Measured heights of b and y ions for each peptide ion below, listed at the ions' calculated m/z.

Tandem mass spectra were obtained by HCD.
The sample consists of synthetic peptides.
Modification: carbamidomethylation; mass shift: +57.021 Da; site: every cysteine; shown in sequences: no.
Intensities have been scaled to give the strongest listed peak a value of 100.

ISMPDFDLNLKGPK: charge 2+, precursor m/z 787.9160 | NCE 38
(147.113 | 18) [y1] (201.123 | 90) [b2] (244.166 | 30) [y2] (301.187 | 100) [y3] (332.164 | 11) [b3] (429.282 | 69) [y4] (442.764 | 3) [y8²⁺] (516.298 | 17) [y9²⁺]
(542.366 | 38) [y5] (573.811 | 11) [y10²⁺] (622.338 | 72) [y11²⁺] (656.409 | 47) [y6] (687.858 | 7) [y12²⁺] (769.493 | 67) [y7] (884.520 | 62) [y8] (1031.588 | 61) [y9]
(1146.615 | 61) [y10] (1243.668 | 77) [y11]

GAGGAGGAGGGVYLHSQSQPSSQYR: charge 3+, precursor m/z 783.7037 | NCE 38
(129.066 | 27) [b2] (175.119 | 26) [y1] (186.087 | 49) [b3] (243.109 | 60) [b4] (314.146 | 19) [b5] (338.182 | 12) [y2] (369.182 | 4) [y6²⁺] (371.167 | 5) [b6]
(466.241 | 11) [y3] (553.273 | 12) [y4] (635.302 | 3) [b16²⁺] (640.305 | 11) [y5] (652.803 | 22) [y11²⁺] (709.345 | 5) [y12²⁺] (737.358 | 100) [y6] (790.876 | 6) [y13²⁺]
(865.416 | 17) [y7] (868.921 | 2) [y15²⁺] (897.432 | 3) [y16²⁺] (925.943 | 9) [y17²⁺] (952.448 | 38) [y8] (989.972 | 3) [y19²⁺] (1018.483 | 6) [y20²⁺] (1045.506 | 3) [b14]
(1080.507 | 27) [y9] (1082.512 | 4) [y22²⁺] (1167.539 | 77) [y10] (1304.598 | 53) [y11] (1417.682 | 18) [y12] (1580.745 | 13) [y13]

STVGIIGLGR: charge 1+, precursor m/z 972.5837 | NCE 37
(175.119 | 38) [y1] (189.087 | 15) [b2] (232.140 | 12) [y2] (288.155 | 5) [b3] (345.177 | 100) [b4] (345.224 | 9) [y3] (402.246 | 22) [y4] (458.261 | 25) [b5]
(515.330 | 13) [y5] (685.436 | 7) [y7] (784.504 | 5) [y8]

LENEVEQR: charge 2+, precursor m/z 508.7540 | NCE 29
(175.119 | 5) [y1] (243.134 | 33) [b2] (266.148 | 1) [y4²⁺] (303.178 | 15) [y2] (357.177 | 6) [b3] (387.691 | 2) [y6²⁺] (432.220 | 23) [y3] (452.212 | 1) [y7²⁺]
(486.219 | 4) [b4] (531.289 | 27) [y4] (585.288 | 1) [b5] (660.331 | 16) [y5] (774.374 | 100) [y6] (903.417 | 23) [y7]

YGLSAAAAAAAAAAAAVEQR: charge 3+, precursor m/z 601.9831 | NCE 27
(175.119 | 4) [y1] (221.092 | 4) [b2] (266.148 | 1) [y4²⁺] (301.666 | 1) [y5²⁺] (303.178 | 7) [y2] (334.176 | 3) [b3] (337.185 | 2) [y6²⁺] (372.704 | 1) [y7²⁺]
(408.222 | 1) [y8²⁺] (421.208 | 1) [b4] (432.220 | 15) [y3] (492.245 | 1) [b5] (531.289 | 38) [y4] (563.282 | 2) [b6] (602.326 | 100) [y5] (634.320 | 3) [b7]
(673.363 | 42) [y6] (705.357 | 5) [b8] (744.400 | 31) [y7] (776.394 | 7) [b9] (815.437 | 20) [y8] (847.431 | 10) [b10] (886.474 | 14) [y9] (918.468 | 12) [b11]
(957.511 | 6) [y10] (989.505 | 11) [b12] (1028.548 | 2) [y11] (1060.542 | 4) [b13] (1099.585 | 1) [y12] (1131.579 | 1) [b14]

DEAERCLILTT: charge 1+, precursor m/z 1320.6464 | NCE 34
(221.113 | 3) [y2] (245.077 | 11) [b2] (316.114 | 15) [b3] (445.157 | 16) [b4] (601.258 | 48) [b5] (761.288 | 15) [b6] (874.372 | 11) [b7] (876.497 | 54) [y7]
(987.456 | 17) [b8] (1005.540 | 4) [y8] (1076.577 | 52) [y9] (1100.541 | 15) [b9] (1201.588 | 21) [b10] (1205.620 | 100) [y10]

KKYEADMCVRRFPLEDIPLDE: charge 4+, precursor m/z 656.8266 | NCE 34
(129.102 | 64) [b2²⁺] (148.060 | 96) [y1] (257.197 | 16) [b2] (263.087 | 92) [y2] (368.187 | 1) [b6²⁺] (376.171 | 2) [y3] (420.261 | 4) [b3] (473.224 | 8) [y4]
(549.303 | 1) [b4] (586.308 | 1) [y5] (620.340 | 1) [b5] (641.990 | 2) [b15³⁺] (668.989 | 1) [y16³⁺] (680.333 | 100) [b16³⁺] (718.027 | 45) [b17³⁺] (719.358 | 1) [b11²⁺]
(735.367 | 5) [b6] (750.378 | 19) [b18³⁺] (750.396 | 19) [y12²⁺] (788.073 | 6) [b19³⁺] (826.415 | 9) [b20³⁺] (962.482 | 1) [b15²⁺] (1002.979 | 1) [y16²⁺] (1019.995 | 20) [b16²⁺]
(1040.515 | 2) [y9] (1076.537 | 9) [b17²⁺]

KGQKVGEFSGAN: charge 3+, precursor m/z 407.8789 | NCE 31
(133.061 | 100) [y1] (186.124 | 2) [b2] (204.098 | 5) [y2] (261.119 | 1) [y3] (299.687 | 1) [b6²⁺] (314.182 | 7) [b3] (364.208 | 3) [b7²⁺] (437.743 | 2) [b8²⁺]
(442.277 | 5) [b4] (481.259 | 2) [b9²⁺] (509.769 | 14) [b10²⁺] (541.346 | 3) [b5] (545.288 | 3) [b11²⁺] (598.367 | 3) [b6] (727.410 | 4) [b7] (874.478 | 1) [b8]
(961.510 | 1) [b9] (1018.532 | 3) [b10]

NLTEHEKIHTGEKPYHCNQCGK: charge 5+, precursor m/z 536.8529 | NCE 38
(147.113 | 46) [y1] (204.134 | 74) [y2] (228.134 | 21) [b2] (364.165 | 100) [y3] (383.652 | 17) [y6²⁺] (388.496 | 11) [y9³⁺] (452.182 | 72) [y7²⁺] (474.208 | 14) [y11³⁺]
(492.223 | 21) [y4] (493.215 | 23) [y12³⁺] (533.713 | 19) [y8²⁺] (572.584 | 19) [y14³⁺] (582.240 | 75) [y9²⁺] (606.266 | 56) [y5] (610.279 | 20) [y15³⁺] (646.287 | 39) [y10²⁺]
(695.991 | 25) [y17³⁺] (739.319 | 45) [y12²⁺] (741.678 | 22) [y18³⁺] (766.297 | 77) [y6] (789.843 | 70) [y13²⁺] (858.372 | 31) [y14²⁺] (903.356 | 51) [y7] (1066.419 | 16) [y8]
(1163.472 | 53) [y9]

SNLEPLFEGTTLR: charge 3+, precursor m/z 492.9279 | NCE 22
(175.119 | 6) [y1] (202.082 | 100) [b2] (315.166 | 38) [b3] (389.251 | 8) [y3] (412.219 | 6) [y7²⁺] (444.209 | 46) [b4] (490.298 | 6) [y4] (517.287 | 55) [y9²⁺]
(541.262 | 24) [b5] (547.320 | 55) [y5] (654.346 | 68) [b6] (676.362 | 43) [y6] (801.414 | 20) [b7] (823.431 | 17) [y7] (1033.568 | 6) [y9]

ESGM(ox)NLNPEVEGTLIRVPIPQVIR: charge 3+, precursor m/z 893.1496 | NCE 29
(175.119 | 3) [y1] (217.082 | 1) [b2] (274.103 | 1) [b3] (288.203 | 1) [y2] (421.139 | 3) [b4] (535.182 | 1) [b5] (539.348 | 1) [y9²⁺] (595.890 | 1) [y10²⁺]
(612.383 | 2) [y5] (648.266 | 3) [b6] (652.432 | 1) [y11²⁺] (702.956 | 1) [y12²⁺] (731.467 | 9) [y13²⁺] (762.309 | 2) [b7] (795.988 | 8) [y14²⁺] (822.520 | 3) [y7]
(845.522 | 7) [y15²⁺] (910.044 | 3) [y16²⁺] (921.588 | 1) [y8] (958.570 | 100) [y17²⁺] (1015.591 | 47) [y18²⁺] (1072.134 | 10) [y19²⁺] (1129.155 | 8) [y20²⁺] (1202.673 | 1) [y21²⁺]
(1231.183 | 1) [y22²⁺]